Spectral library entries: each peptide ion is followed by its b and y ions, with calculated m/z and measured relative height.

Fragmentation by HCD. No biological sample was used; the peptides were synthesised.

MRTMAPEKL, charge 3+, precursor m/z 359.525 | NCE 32
132.1019=23.2[y1] 195.1019=13.9[b3(2+)] 243.6497=45.7[y4(2+)] 260.1969=100.0[y2]
288.1489=37.5[b2] 389.1966=87.3[b3] 486.2922=67.5[y4] 520.2371=92.5[b4]
557.3293=7.9[y5] 591.2742=13.4[b5]

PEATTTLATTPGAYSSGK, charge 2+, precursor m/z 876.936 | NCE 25
147.1128=2.0[y1] 204.1343=4.8[y2] 227.1026=31.4[b2] 291.1663=9.3[y3]
298.1397=39.4[b3] 378.1983=20.0[y4] 399.1874=25.6[b4] 500.2351=15.4[b5]
541.2617=10.3[y5] 601.2828=16.6[b6] 612.2988=3.0[y6] 669.3203=4.1[y7]
714.3668=18.1[b7] 766.3730=100.0[y8] 785.4039=20.4[b8] 867.4207=44.0[y9]
886.4517=8.4[b9] 968.4683=65.3[y10] 987.4993=12.0[b10] 1039.5055=91.5[y11]
1152.5895=39.6[y12] 1253.6372=27.1[y13] 1354.6849=19.9[y14] 1375.6740=2.6[b14]
1455.7325=10.9[y15] 1526.7697=11.1[y16]

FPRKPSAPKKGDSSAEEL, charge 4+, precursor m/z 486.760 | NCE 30
132.1019=63.4[y1] 201.1184=0.4[b3(2+)] 245.1284=0.4[b2] 261.1445=3.2[y2]
262.1537=0.5[b7(3+)] 265.1659=0.4[b4(2+)] 313.6923=1.5[b5(2+)] 357.2083=1.2[b6(2+)]
392.7269=14.3[b7(2+)] 401.2296=1.4[b3] 437.2507=0.6[b12(3+)] 441.2532=1.9[b8(2+)]
466.2614=2.1[b13(3+)] 495.2720=11.4[b14(3+)] 505.3007=2.5[b9(2+)] 518.9511=66.0[b15(3+)]
529.3245=4.1[b4] 561.9653=100.0[b16(3+)] 569.3482=2.0[b10(2+)] 597.8589=0.7[b11(2+)]
599.6549=12.5[y17(3+)] 604.9795=60.6[b17(3+)] 655.3724=3.8[b12(2+)] 698.8884=5.0[b13(2+)]
742.4044=8.6[b14(2+)] 772.4017=1.8[y15(2+)] 777.9230=19.4[b15(2+)] 784.4464=10.5[b7]
842.4443=19.4[b16(2+)] 1009.5942=0.6[b9]

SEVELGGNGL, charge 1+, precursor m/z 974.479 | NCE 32
217.0819=86.8[b2] 303.1663=9.2[y3] 316.1503=79.1[b3] 417.2092=31.7[y5]
445.1929=100.0[b4] 530.2933=45.1[y6] 558.2770=18.9[b5] 615.2985=7.8[b6]
659.3359=5.8[y7] 672.3199=6.6[b7] 843.3843=9.0[b9]

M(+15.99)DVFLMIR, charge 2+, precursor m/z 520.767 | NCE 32
175.1190=15.8[y1] 263.0696=39.4[b2] 288.2030=7.4[y2] 362.1380=35.6[b3]
419.2435=26.4[y3] 509.2065=2.5[b4] 532.3276=36.1[y4] 679.3960=100.0[y5]
778.4644=31.7[y6] 893.4913=16.9[y7]

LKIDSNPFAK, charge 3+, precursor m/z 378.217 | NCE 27
147.1128=14.0[y1] 183.1128=1.9[y3(2+)] 218.1499=32.7[y2] 231.6392=65.9[y4(2+)]
235.6523=2.0[b4(2+)] 242.1863=12.2[b2] 279.1683=1.1[b5(2+)] 288.6606=0.4[y5(2+)]
336.1898=1.7[b6(2+)] 355.2704=5.2[b3] 365.2183=33.2[y3] 384.7162=0.3[b7(2+)]
462.2711=100.0[y4] 470.2973=10.8[b4] 493.7689=0.4[b9(2+)] 510.2797=4.8[y9(2+)]
557.3293=13.4[b5] 576.3140=1.6[y5] 663.3461=2.2[y6] 671.3723=5.8[b6]
778.3730=4.6[y7] 891.4570=1.1[y8]

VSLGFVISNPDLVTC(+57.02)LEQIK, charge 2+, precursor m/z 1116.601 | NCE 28
147.1128=2.5[y1] 260.1969=6.0[y2] 357.2133=6.5[b4] 388.2554=6.8[y3]
504.2816=37.9[b5] 517.2980=8.3[y4] 603.3501=23.8[b6] 630.3821=5.3[y5]
658.3500=3.8[y11(2+)] 716.4341=11.8[b7] 790.4128=12.4[y6] 803.4662=4.8[b8]
891.4604=29.8[y7] 917.5091=9.7[b9] 990.5289=10.8[y8] 1103.6129=7.6[y9]
1218.6399=4.9[y10] 1315.6926=100.0[y11] 1429.7356=27.8[y12] 1516.7676=52.7[y13]
1629.8517=36.9[y14] 1728.9200=11.8[y15]

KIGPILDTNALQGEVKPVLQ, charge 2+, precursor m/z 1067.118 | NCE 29
147.0764=22.4[y1] 260.1605=42.4[y2] 299.2078=4.5[b3] 456.2816=100.0[y4]
509.3446=10.2[b5] 584.3766=36.9[y5] 622.4286=13.7[b6] 632.8666=3.8[b12(2+)]
683.4450=9.7[y6] 725.8986=6.5[b14(2+)] 737.4556=28.8[b7] 838.5033=7.6[b8]
839.4803=4.8[b16(2+)] 869.4909=17.7[y16(2+)] 869.5091=17.7[y8] 888.0067=11.6[b17(2+)]
937.5410=35.4[b18(2+)] 946.5280=11.7[y18(2+)] 952.5462=5.2[b9] 994.0829=31.5[b19(2+)]
997.5677=8.3[y9] 1003.0701=11.7[y19(2+)] 1023.5833=12.1[b10] 1110.6517=7.3[y10]
1136.6674=18.2[b11] 1181.6888=7.4[y11] 1264.7260=13.5[b12] 1396.7794=6.8[y13]
1450.7900=7.3[b14] 1549.8584=11.5[b15]

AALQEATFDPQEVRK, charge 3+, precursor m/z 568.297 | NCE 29
143.0815=22.8[b2] 147.1128=4.9[y1] 201.6448=0.4[y3(2+)] 256.1656=20.0[b3]
303.2139=6.3[y2] 330.1954=0.6[y5(2+)] 378.7218=100.0[y6(2+)] 384.2242=5.9[b4]
402.2823=9.5[y3] 436.2352=11.2[y7(2+)] 509.7694=19.4[y8(2+)] 513.2667=5.6[b5]
531.3250=11.1[y4] 560.2933=32.7[y9(2+)] 584.3038=2.2[b6] 595.8118=52.2[y10(2+)]
659.3835=6.2[y5] 660.3331=81.6[y11(2+)] 685.3515=1.7[b7] 724.3624=39.6[y12(2+)]
756.4363=88.6[y6] 778.8888=0.6[b14(2+)] 780.9045=22.9[y13(2+)] 816.4230=4.9[y14(2+)]
832.4199=0.5[b8] 871.4632=18.2[y7] 947.4469=0.6[b9] 1018.5316=10.6[y8]
1119.5793=7.4[y9] 1190.6165=5.6[y10] 1319.6591=2.9[y11]

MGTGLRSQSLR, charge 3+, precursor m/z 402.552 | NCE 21
175.1190=1.5[y1] 189.0692=3.8[b2] 288.2030=0.1[y2] 290.1169=0.8[b3]
308.6654=0.1[b6(2+)] 347.1384=0.1[b4] 373.7170=0.8[y6(2+)] 375.2350=0.4[y3]
430.2591=1.6[y7(2+)] 458.7698=10.9[y8(2+)] 460.2224=0.1[b5] 503.2936=0.2[y4]
509.2936=22.6[y9(2+)] 537.8044=100.0[y10(2+)] 590.3256=0.4[y5]

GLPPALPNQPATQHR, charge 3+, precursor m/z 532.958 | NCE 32
171.1128=6.3[b2] 175.1190=25.6[y1] 271.1457=3.3[y4(2+)] 312.1779=2.9[y2]
355.1906=29.8[y6(2+)] 524.7678=29.0[y9(2+)] 541.2841=33.4[y4] 612.3212=18.8[y5]
665.3547=19.2[y12(2+)] 709.3740=100.0[y6] 713.8811=39.5[y13(2+)] 1048.5283=20.3[y9]